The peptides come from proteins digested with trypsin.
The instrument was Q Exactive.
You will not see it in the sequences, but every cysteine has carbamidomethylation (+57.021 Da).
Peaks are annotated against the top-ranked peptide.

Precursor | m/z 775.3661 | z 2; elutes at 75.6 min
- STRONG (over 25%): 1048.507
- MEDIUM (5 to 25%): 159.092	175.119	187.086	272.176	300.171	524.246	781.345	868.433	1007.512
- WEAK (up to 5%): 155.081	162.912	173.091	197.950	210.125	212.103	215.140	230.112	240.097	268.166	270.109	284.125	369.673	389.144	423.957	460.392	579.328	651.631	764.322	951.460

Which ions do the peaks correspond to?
[(175.119, "y1"), (524.246, "y4"), (781.345, "y6"), (951.460, "y8"), (1048.507, "y9"), (300.171, "b2"), (764.322, "y6-NH3"), (272.176, "a2"), (155.081, "int. PG"), (268.166, "int. PGI"), (270.109, "int. DPG"), (389.144, "int. WSD"), (159.092, "imm(W)")]

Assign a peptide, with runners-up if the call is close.
1) LWSDPGIQEAYDR, high, 99%

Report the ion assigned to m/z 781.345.
Assignment for m/z 781.345: y6, i.e. the last 6 residues (QEAYDR), charge 1+.

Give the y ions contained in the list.
y1, y4, y6, y8 and y9.

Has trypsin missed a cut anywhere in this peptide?
Missed sites: 0.

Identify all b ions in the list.
b2.